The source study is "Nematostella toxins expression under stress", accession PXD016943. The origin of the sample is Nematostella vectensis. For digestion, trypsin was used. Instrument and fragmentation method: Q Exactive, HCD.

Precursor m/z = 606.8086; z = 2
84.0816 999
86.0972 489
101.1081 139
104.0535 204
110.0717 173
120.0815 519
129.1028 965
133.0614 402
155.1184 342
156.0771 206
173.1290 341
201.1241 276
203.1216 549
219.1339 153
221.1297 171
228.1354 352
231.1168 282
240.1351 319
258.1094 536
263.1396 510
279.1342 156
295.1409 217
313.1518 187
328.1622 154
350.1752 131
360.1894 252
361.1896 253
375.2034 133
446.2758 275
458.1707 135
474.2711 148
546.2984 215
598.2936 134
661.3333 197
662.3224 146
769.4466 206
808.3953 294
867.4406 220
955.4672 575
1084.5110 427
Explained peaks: y5 (546.2984) | y6 (661.3333) | y7 (808.3953) | y8 (955.4672) | y9 (1084.5110) | b2-18 (240.1351) | a1 (101.1081) | precursor-17^2 (598.2936) | immonium K-17 (84.0816) | immonium L/I (86.0972) | immonium F (120.0815)
Ranking: {"KEFFDNLSGR": "99%"}
Modifications: none
Theoretical neutral mass: 1211.5935 Da
Precursor error: +7.5 ppm
Bonds covered: 5 of 9
Protein match: Uncharacterized protein (NEMVEDRAFT_v1g243450, A7S7W7)
Protein's organism: Nematostella vectensis
Measured neutral mass: 1211.603 Da
Cleavage: one end was not made by the enzyme